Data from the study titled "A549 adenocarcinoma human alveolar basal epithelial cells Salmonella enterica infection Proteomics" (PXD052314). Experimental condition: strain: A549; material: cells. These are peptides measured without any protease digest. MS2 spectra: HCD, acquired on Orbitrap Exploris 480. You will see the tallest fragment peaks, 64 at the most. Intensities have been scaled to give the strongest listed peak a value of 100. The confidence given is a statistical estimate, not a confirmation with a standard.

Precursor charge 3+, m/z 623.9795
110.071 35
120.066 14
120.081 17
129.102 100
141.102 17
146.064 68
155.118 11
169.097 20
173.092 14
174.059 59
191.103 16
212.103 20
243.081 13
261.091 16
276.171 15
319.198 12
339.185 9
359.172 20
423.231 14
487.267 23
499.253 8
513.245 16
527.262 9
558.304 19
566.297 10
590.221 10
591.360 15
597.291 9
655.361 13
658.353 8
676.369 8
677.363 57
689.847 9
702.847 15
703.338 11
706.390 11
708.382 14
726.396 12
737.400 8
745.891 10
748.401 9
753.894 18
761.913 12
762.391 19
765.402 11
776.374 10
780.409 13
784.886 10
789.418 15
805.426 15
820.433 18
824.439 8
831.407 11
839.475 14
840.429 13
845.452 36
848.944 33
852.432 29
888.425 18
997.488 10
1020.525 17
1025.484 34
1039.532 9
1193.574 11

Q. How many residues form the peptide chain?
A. A total of 18 residues.

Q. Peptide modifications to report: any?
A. Affirmative: acetylation on the N-terminus.

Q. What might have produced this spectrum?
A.
#1 (+42.01)-MSSGNAKIGHPAPNFKAT	almost certain, 99%

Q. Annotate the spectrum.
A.
a1	146.06
b1	174.06
y6	677.36
y8	845.45
imm(H)	110.07
b10	1025.48
y17++	848.94
internal PNFK	487.27
internal PNF	359.17
internal PA	169.10
internal PN	212.10
internal PNFKA	558.30
b9	888.43
internal PA-CO	141.10
imm(F)	120.08
y2	191.10
b10++	513.25
b2	261.09
y16++	805.43
internal FK	276.17
y1	120.07
y2-H2O	173.09
y8++	423.23
b16++	840.43
b2-H2O	243.08
internal PAPNFK	655.36
y15++	761.91
y3	319.20
b12	1193.57
b8	831.41
b15++	776.37
b6	590.22
a10	997.49
y17+++	566.30
y7	748.40
internal PAPNF	527.26
y6++	339.19
b12++	597.29
y10	1039.53